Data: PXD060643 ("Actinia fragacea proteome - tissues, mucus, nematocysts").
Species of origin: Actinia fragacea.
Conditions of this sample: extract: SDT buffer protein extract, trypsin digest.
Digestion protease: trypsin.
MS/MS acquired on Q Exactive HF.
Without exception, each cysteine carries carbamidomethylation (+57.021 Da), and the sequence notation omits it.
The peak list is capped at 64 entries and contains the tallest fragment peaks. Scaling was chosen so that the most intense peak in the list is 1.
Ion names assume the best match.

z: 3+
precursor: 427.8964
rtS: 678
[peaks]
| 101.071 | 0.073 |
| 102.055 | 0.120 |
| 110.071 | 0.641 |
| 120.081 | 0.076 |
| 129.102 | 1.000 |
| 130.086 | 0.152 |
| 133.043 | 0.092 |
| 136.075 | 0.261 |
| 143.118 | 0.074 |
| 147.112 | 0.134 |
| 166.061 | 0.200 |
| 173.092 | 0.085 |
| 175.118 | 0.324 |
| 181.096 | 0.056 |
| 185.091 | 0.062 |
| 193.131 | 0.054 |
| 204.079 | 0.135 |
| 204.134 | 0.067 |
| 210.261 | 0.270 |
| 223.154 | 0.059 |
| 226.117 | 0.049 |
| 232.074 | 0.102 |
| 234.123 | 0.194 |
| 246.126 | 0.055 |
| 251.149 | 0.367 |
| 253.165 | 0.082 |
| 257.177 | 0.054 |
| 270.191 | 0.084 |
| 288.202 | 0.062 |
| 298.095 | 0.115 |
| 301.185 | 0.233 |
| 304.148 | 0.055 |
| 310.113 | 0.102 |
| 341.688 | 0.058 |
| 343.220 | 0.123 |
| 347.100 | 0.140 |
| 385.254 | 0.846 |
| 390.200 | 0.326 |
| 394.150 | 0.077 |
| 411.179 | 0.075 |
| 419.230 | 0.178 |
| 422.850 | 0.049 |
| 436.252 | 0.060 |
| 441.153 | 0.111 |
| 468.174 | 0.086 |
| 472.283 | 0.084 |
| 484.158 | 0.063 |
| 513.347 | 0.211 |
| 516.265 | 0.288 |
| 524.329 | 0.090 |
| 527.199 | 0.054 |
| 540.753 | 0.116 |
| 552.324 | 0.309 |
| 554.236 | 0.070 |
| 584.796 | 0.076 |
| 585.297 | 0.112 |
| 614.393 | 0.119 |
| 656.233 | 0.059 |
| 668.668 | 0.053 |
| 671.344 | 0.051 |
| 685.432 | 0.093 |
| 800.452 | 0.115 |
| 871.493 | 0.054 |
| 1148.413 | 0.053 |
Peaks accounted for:
mz,ion
110.071,imm(H)
133.043,imm(C(cam))
175.118,y(1)
193.131,y(3) 2+
223.154,a(2)
251.149,b(2)
257.177,y(4) 2+
270.191,y(2)-H2O
288.202,y(2)
301.185,internal ATK
343.220,y(6) 2+
347.100,internal CAD
385.254,y(3)
390.200,y(10) 3+
411.179,b(3)
436.252,y(8) 2+
484.158,internal HCAD
513.347,y(4)
516.265,y(9) 2+
584.796,y(10) 2+
614.393,y(5)
685.432,y(6)
800.452,y(7)
871.493,y(8)
Leading candidate: LHCADATKPLR [very strong, 99%]
Modifications: only the fixed ones
Chemical formula: C54H92N18O16S
Mass error: +1.1 ppm
Bonds covered: 10 of 10
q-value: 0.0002
Protein match: Talin-2-like (LOC116304195, A0A6P8IU60)
Protein positions: 1577-1587